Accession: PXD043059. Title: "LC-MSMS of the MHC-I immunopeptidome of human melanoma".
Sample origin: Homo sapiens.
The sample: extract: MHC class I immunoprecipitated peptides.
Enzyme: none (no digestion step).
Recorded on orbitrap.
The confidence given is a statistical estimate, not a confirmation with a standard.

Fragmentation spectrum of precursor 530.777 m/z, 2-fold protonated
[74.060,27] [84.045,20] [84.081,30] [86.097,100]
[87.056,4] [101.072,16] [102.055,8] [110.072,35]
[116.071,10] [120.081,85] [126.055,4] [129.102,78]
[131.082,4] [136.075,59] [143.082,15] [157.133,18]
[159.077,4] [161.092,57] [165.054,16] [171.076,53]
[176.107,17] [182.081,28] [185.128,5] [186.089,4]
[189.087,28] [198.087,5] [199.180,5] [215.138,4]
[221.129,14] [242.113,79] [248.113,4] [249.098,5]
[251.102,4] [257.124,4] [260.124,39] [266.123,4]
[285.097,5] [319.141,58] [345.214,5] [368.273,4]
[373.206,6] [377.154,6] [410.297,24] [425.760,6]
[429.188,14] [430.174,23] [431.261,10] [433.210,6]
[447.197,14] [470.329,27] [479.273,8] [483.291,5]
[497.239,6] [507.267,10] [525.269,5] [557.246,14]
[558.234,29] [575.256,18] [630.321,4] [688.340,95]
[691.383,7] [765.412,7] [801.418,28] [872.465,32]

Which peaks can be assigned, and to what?
182.08 y1+, 319.14 y2+, 447.20 y3+, 575.26 y4+, 688.34 y5+, 801.42 y6+, 872.47 y7+, 189.09 b2+, 260.12 b3+, 373.21 b4+, 429.19 y3-H2O+, 430.17 y3-NH3+, 557.25 y4-H2O+, 558.23 y4-NH3+, 171.08 b2-H2O+, 242.11 b3-H2O+, 74.06 a1+, 161.09 a2+, 345.21 a4+, 131.08 int. SA-CO, 157.13 int. AI-CO, 159.08 int. SA, 185.13 int. AI, 257.12 int. QQ, 266.12 int. QH, 483.29 int. ILQQ, 507.27 int. LQQH, 84.05 Q-NH3 immonium, 86.10 L/I immonium, 101.07 Q immonium, 110.07 H immonium, 136.08 Y immonium

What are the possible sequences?
TSAILQQHY, near certain, 99%